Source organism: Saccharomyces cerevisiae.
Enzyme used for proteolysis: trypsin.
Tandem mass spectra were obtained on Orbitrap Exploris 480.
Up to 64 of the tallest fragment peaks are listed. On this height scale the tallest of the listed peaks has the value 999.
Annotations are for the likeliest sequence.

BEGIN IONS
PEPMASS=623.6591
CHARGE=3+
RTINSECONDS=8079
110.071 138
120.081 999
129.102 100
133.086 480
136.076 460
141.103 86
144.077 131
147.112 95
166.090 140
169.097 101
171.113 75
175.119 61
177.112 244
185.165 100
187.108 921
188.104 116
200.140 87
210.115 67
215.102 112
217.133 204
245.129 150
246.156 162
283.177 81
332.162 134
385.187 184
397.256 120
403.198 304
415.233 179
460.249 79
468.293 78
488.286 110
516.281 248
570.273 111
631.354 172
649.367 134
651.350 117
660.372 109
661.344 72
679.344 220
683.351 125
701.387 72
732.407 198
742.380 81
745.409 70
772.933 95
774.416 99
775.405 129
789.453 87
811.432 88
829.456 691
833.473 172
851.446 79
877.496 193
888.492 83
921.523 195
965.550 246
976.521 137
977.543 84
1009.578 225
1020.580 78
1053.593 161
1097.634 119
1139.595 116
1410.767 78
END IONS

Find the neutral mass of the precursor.
It comes to 1867.955 Da, via (m/z − 1.00728) × 3.

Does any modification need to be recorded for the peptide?
No modifications to list.

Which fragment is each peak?
147.112 → y1
397.256 → y3
468.293 → y4
631.354 → y5
732.407 → y6
829.456 → y7
415.233 → y7^2
976.521 → y8
1139.595 → y9
1410.767 → y12
215.102 → b2
129.102 → y1-H2O
811.432 → y7-H2O
187.108 → a2
217.133 → internal PF-CO
245.129 → internal PF
332.162 → internal PFS
403.198 → internal PFSA
516.281 → internal PFSAI
679.344 → internal PFSAIY
683.351 → internal PTYAHL
110.071 → immonium H
120.081 → immonium F
136.076 → immonium Y

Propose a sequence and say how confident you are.
- DVPFSAIYFPTYAHLK	very strong